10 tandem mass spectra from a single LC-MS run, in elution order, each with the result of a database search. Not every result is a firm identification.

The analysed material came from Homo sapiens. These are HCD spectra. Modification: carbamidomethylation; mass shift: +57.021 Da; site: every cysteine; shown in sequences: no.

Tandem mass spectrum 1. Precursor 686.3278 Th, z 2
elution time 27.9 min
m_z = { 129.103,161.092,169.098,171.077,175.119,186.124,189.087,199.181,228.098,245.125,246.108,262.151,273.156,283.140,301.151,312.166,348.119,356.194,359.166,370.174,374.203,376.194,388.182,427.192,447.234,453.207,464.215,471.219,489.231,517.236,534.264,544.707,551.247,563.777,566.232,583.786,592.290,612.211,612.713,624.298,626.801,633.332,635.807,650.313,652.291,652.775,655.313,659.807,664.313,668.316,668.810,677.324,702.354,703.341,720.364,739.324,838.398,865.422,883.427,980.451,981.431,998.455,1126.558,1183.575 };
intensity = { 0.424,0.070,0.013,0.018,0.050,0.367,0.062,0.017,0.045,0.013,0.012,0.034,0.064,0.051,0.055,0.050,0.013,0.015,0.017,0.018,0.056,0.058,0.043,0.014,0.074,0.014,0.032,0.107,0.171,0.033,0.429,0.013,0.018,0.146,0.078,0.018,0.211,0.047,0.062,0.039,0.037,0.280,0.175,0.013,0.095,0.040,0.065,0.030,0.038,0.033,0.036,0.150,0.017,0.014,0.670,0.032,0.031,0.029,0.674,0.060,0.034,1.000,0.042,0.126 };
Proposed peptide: TSGKDYSVSANSR (confident)
Matched intensity: 84%; Precursor neutral mass: 1370.641 Da; Order taken from the database: none
Peak identities: 161.092 = a2, 171.077 = b2-18, 175.119 = y1, 186.124 = internal GK, 189.087 = b2, 228.098 = b3-18, 245.125 = y2-17, 246.108 = b3, 262.151 = y2, 273.156 = internal SGK, 301.151 = internal GKD, 356.194 = b4-18, 359.166 = y3-17, 374.203 = b4, 376.194 = y3, 388.182 = internal SGKD, 447.234 = y4, 464.215 = internal GKDY, 471.219 = b5-18, 489.231 = b5, 517.236 = y5-17, 534.264 = y5, 563.777 = y10^2+, 592.290 = y11^2+, 624.298 = a6, 626.801 = y12-18^2+, 633.332 = y6, 635.807 = y12^2+, 652.291 = b6, 677.324 = precursor-18^2+, 702.354 = y7-18, 703.341 = y7-17, 720.364 = y7, 739.324 = b7, 838.398 = b8, 865.422 = y8-18, 883.427 = y8, 980.451 = y9-18, 981.431 = y9-17, 998.455 = y9, 1126.558 = y10, 1183.575 = y11

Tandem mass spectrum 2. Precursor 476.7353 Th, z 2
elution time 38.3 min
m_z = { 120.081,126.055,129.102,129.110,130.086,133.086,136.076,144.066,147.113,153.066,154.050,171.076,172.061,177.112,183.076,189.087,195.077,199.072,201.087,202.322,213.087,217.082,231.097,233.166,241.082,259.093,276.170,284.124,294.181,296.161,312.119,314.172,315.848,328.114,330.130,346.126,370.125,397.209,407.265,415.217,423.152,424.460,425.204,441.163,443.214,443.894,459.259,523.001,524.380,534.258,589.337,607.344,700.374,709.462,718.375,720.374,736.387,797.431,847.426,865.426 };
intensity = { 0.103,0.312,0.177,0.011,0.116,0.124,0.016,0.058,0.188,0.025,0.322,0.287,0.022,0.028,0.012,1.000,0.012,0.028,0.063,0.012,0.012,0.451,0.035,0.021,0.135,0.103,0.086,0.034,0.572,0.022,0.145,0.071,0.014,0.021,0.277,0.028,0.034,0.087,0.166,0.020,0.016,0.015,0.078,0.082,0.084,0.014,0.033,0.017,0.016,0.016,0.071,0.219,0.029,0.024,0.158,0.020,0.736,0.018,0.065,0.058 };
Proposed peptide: SEEEALFK (confident)
Matched intensity: 74%; Precursor neutral mass: 951.456 Da; Order taken from the database: E4-A5
Peak identities: 120.081 = imm F, 129.102 = y1-18, 130.086 = y1-17, 147.113 = y1, 183.076 = internal EA-18, 189.087 = a2, 199.072 = b2-18, 201.087 = internal EA, 217.082 = b2, 231.097 = internal EE-28, 241.082 = internal EE-18, 259.093 = internal EE, 276.170 = y2-18, 294.181 = y2, 296.161 = internal EAL-18, 312.119 = internal EEA-18, 314.172 = internal EAL, 328.114 = b3-18, 330.130 = internal EEA, 346.126 = b3, 407.265 = y3, 443.214 = internal EEAL, 589.337 = y5-18, 607.344 = y5, 718.375 = y6-18, 736.387 = y6, 847.426 = y7-18, 865.426 = y7

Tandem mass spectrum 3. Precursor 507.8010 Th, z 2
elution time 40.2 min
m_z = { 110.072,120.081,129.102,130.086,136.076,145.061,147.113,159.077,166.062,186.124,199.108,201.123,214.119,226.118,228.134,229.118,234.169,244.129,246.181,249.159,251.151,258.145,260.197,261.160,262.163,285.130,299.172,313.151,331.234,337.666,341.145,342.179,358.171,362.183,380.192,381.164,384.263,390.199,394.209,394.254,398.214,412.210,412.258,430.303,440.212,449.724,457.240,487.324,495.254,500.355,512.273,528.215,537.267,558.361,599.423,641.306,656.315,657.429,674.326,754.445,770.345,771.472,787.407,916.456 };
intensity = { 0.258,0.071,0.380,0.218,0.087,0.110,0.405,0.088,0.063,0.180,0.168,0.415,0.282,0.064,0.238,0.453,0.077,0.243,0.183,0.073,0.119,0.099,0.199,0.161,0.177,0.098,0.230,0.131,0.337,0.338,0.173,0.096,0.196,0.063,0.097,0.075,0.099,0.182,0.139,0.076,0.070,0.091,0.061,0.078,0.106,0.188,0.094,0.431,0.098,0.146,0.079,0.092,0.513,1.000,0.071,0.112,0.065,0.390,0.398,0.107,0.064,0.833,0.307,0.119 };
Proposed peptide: SGVNVAGVALK (confident)
Matched intensity: 47%; Precursor neutral mass: 1013.587 Da; Order taken from the database: S1-G2
Peak identities: 129.102 = y1-18, 130.086 = y1-17, 145.061 = b2, 147.113 = y1, 226.118 = b3-18, 228.134 = internal VAG, 244.129 = b3, 260.197 = y2, 299.172 = internal AGVA, 331.234 = y3, 341.145 = b4-17, 342.179 = internal NVAG, 358.171 = b4, 430.303 = y4, 440.212 = b5-17, 457.240 = b5, 487.324 = y5, 558.361 = y6, 657.429 = y7, 754.445 = y8-17, 771.472 = y8

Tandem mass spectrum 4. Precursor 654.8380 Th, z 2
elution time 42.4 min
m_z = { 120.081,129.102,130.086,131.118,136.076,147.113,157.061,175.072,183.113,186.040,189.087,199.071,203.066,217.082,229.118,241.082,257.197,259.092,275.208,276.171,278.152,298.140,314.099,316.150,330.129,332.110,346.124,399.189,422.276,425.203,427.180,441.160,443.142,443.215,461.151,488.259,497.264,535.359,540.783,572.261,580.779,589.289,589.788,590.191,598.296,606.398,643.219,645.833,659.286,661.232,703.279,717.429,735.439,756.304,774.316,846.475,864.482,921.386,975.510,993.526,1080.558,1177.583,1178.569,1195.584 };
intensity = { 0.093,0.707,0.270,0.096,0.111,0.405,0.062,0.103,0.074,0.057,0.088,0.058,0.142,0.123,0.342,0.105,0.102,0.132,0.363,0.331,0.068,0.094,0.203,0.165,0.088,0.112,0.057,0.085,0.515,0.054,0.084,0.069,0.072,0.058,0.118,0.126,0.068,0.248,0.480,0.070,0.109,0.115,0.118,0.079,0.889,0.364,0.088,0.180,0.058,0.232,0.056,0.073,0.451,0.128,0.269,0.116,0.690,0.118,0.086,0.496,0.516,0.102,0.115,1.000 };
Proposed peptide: LN[Deamidated]SEEEALFKK (confident)
Matched intensity: 88%; Precursor neutral mass: 1307.661 Da; Order taken from the database: none
Peak identities: 120.081 = imm F, 129.102 = y1-18, 130.086 = y1-17, 147.113 = y1, 175.072 = internal N[Deamidated]S-28, 189.087 = internal SE-28, 199.071 = internal SE-18, 203.066 = internal N[Deamidated]S, 217.082 = internal SE, 229.118 = b2, 241.082 = internal EE-18, 257.197 = y2-18, 259.092 = internal EE, 275.208 = y2, 276.171 = internal FK, 298.140 = b3-18, 314.099 = internal N[Deamidated]SE-18, 316.150 = b3, 330.129 = internal EEA, 332.110 = internal N[Deamidated]SE, 346.124 = internal SEE, 422.276 = y3, 427.180 = b4-18, 443.215 = internal EEAL, 461.151 = internal N[Deamidated]SEE, 488.259 = y8-18^2+, 497.264 = y8^2+, 535.359 = y4, 540.783 = y9^2+, 589.289 = y10-18^2+, 589.788 = y10-17^2+, 598.296 = y10^2+, 606.398 = y5, 645.833 = precursor-18^2+, 703.279 = b6, 717.429 = y6-18, 735.439 = y6, 756.304 = b7-18, 774.316 = b7, 846.475 = y7-18, 864.482 = y7, 975.510 = y8-18, 993.526 = y8, 1080.558 = y9, 1177.583 = y10-18, 1178.569 = y10-17, 1195.584 = y10

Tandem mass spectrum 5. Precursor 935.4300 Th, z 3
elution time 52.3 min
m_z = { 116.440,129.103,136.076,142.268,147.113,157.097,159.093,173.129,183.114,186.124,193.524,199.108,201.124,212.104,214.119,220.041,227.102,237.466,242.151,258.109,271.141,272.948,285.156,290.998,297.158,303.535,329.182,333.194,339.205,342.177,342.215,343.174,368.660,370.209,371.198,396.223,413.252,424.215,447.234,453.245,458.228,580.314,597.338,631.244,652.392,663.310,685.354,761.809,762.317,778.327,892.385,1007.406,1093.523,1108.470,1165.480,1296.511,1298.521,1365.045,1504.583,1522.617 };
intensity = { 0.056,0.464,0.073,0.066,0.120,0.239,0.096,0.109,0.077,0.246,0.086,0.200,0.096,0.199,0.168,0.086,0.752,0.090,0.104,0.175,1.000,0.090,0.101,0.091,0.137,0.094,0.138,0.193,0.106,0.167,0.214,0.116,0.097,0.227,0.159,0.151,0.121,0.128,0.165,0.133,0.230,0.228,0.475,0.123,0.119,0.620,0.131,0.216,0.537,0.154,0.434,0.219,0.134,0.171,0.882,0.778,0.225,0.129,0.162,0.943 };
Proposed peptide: GVNVAGVSLQELN[Deamidated]PEMGTDNDSENWK (tentative); or GVNVAGVSLQ[Deamidated]ELNPEMGTDNDSENWK (doubtful); or GVNVAGVSLQELNPEMGTDNDSENWK at M+1 (doubtful)
Precursor neutral mass: 2803.268 Da
Peak identities for the leading candidate: 129.103 = a2, 147.113 = y1, 157.097 = b2, 159.093 = imm W, 173.129 = internal SL-28, 183.114 = internal SL-18, 186.124 = internal VN-28, 199.108 = internal PE-28, 201.124 = internal SL, 214.119 = internal VN, 227.102 = internal PE, 242.151 = internal LQ, 258.109 = internal QE, 271.141 = b3, 285.156 = internal NVA, 329.182 = internal SLQ, 333.194 = y2, 342.177 = internal NVAG, 342.215 = a4, 370.209 = b4, 424.215 = b5-17, 447.234 = y3, 458.228 = internal SLQE, 580.314 = b7-17, 597.338 = b7, 631.244 = internal PEMGTD, 663.310 = y5, 761.809 = y13^2+, 778.327 = y6, 892.385 = y7, 1007.406 = y8, 1108.470 = y9, 1165.480 = y10, 1296.511 = y11, 1504.583 = y13-18, 1522.617 = y13

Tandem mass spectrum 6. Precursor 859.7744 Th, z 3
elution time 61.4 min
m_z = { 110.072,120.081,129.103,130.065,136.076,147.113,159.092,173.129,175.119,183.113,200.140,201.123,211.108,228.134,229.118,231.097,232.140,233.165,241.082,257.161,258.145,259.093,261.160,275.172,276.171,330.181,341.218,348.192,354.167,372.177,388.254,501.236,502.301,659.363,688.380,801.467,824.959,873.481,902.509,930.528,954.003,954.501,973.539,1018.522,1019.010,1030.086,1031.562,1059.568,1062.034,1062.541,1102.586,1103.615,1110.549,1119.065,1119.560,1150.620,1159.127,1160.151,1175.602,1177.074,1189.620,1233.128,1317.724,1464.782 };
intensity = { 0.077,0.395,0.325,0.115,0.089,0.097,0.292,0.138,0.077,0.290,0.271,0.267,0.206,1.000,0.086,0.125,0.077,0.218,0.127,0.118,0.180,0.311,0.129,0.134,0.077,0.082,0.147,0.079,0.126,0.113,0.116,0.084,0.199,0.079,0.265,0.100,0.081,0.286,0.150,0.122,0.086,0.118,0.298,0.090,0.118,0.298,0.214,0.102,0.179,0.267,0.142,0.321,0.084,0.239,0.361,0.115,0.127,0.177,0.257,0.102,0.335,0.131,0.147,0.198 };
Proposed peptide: INLNSEEEALFKKSAETLWNIQ (fairly confident)
Matched intensity: 42%; Precursor neutral mass: 2576.301 Da; Order taken from the database: I1-N2, A9-L10, K13-W19, N20-Q22
Peak identities: 120.081 = imm F, 159.092 = imm W, 200.140 = a2, 211.108 = b2-17, 228.134 = b2, 341.218 = b3, 659.363 = y11^2+, 824.959 = y14^2+, 954.003 = y16^2+, 954.501 = y16^2+ isotope, 1018.522 = y17^2+, 1062.034 = y18^2+, 1062.541 = y18^2+ isotope, 1102.586 = b19^2+, 1110.549 = y19-17^2+, 1119.065 = y19^2+, 1119.560 = y19^2+ isotope, 1175.602 = y20^2+, 1189.620 = y10, 1317.724 = y11, 1464.782 = y12

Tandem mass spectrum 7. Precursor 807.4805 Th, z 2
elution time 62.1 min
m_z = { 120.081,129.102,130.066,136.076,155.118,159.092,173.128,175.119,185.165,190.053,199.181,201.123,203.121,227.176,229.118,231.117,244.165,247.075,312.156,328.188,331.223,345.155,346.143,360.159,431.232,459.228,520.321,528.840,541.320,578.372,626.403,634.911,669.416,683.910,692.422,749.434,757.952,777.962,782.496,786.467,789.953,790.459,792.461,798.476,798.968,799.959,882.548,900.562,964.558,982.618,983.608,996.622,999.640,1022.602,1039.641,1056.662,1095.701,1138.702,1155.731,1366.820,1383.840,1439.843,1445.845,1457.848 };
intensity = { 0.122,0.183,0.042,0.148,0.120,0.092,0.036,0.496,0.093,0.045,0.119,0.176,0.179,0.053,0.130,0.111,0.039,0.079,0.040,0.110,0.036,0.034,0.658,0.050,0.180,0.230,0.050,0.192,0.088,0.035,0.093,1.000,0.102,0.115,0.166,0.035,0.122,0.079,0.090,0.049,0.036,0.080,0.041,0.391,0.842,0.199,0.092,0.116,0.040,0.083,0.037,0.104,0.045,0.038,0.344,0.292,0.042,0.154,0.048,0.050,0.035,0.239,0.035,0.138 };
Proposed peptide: VMDLVGSILKNLRR (confident)
Matched intensity: 78%; Precursor neutral mass: 1612.946 Da; Order taken from the database: S7-L12
Peak identities: 173.128 = internal SI-28, 175.119 = y1, 199.181 = internal IL-28, 201.123 = internal SI, 203.121 = a2, 227.176 = internal IL, 229.118 = internal DL, 231.117 = b2, 247.075 = internal MD, 328.188 = internal DLV, 331.223 = y2, 346.143 = b3, 360.159 = internal MDL, 431.232 = a4, 459.228 = b4, 520.321 = y9-17^2+, 528.840 = y9^2+, 541.320 = y4-17, 578.372 = y10^2+, 626.403 = y11-17^2+, 634.911 = y11^2+, 669.416 = y5-17, 683.910 = y12-17^2+, 692.422 = y12^2+, 749.434 = y13-17^2+, 757.952 = y13^2+, 782.496 = y6-17, 798.476 = precursor-18^2+, 798.968 = precursor-17^2+, 982.618 = y8-17, 999.640 = y8, 1039.641 = y9-17, 1056.662 = y9, 1138.702 = y10-17, 1155.731 = y10, 1366.820 = y12-17, 1383.840 = y12, 1439.843 = b13

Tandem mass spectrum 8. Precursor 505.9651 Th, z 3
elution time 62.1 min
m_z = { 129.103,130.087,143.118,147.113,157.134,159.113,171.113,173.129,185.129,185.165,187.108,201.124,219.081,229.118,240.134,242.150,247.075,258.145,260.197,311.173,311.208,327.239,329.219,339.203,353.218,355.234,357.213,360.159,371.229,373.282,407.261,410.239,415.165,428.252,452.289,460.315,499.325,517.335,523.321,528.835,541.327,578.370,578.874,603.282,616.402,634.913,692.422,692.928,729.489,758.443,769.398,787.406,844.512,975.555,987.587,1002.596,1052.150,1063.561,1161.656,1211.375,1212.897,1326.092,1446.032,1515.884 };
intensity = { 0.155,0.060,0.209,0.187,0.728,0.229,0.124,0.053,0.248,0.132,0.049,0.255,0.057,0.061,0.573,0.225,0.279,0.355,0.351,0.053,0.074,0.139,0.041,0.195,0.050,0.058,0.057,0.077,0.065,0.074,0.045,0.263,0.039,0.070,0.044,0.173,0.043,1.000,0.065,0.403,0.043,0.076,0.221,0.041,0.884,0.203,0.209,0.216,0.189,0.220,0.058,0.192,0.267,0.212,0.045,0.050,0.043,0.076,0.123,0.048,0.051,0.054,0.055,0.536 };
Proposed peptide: AIGLSVMDLVGSILK (confident)
Matched intensity: 75%; Precursor neutral mass: 1514.873 Da; Order taken from the database: A1-I2, S5-V6
Peak identities: 129.103 = y1-18, 130.087 = y1-17, 143.118 = internal IG-28, 147.113 = y1, 157.134 = a2, 159.113 = internal SV-28, 171.113 = internal IG, 173.129 = internal LS-28, 185.129 = b2, 187.108 = internal SV, 201.124 = internal LS, 219.081 = internal MD-28, 229.118 = internal DL, 240.134 = internal GLS-18, 242.150 = b3, 247.075 = internal MD, 258.145 = internal GLS, 260.197 = y2, 327.239 = a4, 355.234 = b4, 357.213 = internal GLSV, 360.159 = internal MDL, 371.229 = internal IGLS, 373.282 = y3, 460.315 = y4, 499.325 = y5-18, 517.335 = y5, 523.321 = b6-18, 616.402 = y6, 729.489 = y7, 758.443 = precursor^2+, 769.398 = b8-18, 787.406 = b8, 844.512 = y8, 975.555 = y9, 1161.656 = y11, 1515.884 = precursor

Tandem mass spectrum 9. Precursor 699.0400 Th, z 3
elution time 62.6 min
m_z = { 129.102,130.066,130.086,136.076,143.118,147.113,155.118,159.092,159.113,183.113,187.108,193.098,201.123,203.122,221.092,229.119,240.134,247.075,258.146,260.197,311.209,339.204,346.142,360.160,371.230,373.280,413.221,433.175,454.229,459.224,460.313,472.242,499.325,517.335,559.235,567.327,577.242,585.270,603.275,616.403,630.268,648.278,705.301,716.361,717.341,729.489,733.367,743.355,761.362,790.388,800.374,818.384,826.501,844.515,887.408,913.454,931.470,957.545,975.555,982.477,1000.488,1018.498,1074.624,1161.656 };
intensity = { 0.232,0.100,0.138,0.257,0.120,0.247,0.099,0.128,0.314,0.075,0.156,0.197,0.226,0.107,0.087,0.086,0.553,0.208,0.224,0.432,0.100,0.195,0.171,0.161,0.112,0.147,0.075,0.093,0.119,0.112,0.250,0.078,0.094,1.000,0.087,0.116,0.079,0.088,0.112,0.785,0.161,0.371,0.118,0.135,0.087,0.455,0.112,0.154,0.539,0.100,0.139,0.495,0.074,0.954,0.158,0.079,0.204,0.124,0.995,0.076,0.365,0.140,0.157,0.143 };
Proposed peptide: [Acetyl]-YTSWAIGLSVMDLVGSILK (confident)
Matched intensity: 64%; Precursor neutral mass: 2094.098 Da; Order taken from the database: Y1-L8
Peak identities: 129.102 = y1-18, 130.086 = y1-17, 136.076 = imm Y, 147.113 = y1, 159.092 = imm W, 159.113 = internal SV-28, 183.113 = internal LS-18, 187.108 = internal SV, 201.123 = internal LS, 229.119 = internal DL, 240.134 = internal GLS-18, 247.075 = internal MD, 258.146 = internal GLS, 260.197 = y2, 346.142 = internal VMD, 360.160 = internal MDL, 371.230 = internal IGLS, 373.280 = y3, 433.175 = internal SVMD, 459.224 = internal VMDL, 460.313 = y4, 499.325 = y5-18, 517.335 = y5, 616.403 = y6, 729.489 = y7, 826.501 = y8-18, 844.515 = y8, 957.545 = y9-18, 975.555 = y9, 1074.624 = y10, 1161.656 = y11

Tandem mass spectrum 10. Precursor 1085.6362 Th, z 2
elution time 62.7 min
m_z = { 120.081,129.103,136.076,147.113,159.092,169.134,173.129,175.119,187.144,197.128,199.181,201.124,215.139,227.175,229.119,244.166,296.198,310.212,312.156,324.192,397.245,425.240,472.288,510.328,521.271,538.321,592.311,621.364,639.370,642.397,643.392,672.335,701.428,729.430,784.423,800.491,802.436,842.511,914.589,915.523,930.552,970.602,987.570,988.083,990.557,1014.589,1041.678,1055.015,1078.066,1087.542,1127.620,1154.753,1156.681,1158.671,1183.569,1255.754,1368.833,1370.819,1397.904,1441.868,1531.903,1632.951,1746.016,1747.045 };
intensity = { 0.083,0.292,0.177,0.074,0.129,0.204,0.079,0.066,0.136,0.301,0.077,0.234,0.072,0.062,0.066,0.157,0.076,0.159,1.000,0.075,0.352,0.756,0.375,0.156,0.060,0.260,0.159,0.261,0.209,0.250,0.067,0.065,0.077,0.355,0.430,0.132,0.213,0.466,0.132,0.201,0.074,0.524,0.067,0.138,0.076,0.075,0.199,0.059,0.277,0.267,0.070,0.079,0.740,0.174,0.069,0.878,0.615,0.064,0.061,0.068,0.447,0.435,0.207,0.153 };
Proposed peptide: PVDILTYIVWKISGLPVTR (confident)
Matched intensity: 78%; Precursor neutral mass: 2169.258 Da; Order taken from the database: P1-V2, G14-L15, P16-T18
Peak identities: 136.076 = imm Y, 159.092 = imm W, 169.134 = a2, 173.129 = internal IS-28, 175.119 = y1, 187.144 = internal LT-28, 197.128 = b2, 199.181 = internal IL-28, 201.124 = internal IS, 215.139 = internal LT, 227.175 = internal IL, 229.119 = internal DI, 310.212 = internal LPV, 312.156 = b3, 397.245 = a4, 425.240 = b4, 472.288 = y4, 510.328 = a5, 538.321 = b5, 621.364 = b6-18, 639.370 = b6, 642.397 = y6, 729.430 = y7, 784.423 = b7-18, 802.436 = b7, 842.511 = y8, 915.523 = b8, 970.602 = y9, 987.570 = y17^2+, 1014.589 = b9, 1156.681 = y10, 1255.754 = y11, 1368.833 = y12, 1441.868 = b12, 1531.903 = y13, 1632.951 = y14, 1746.016 = y15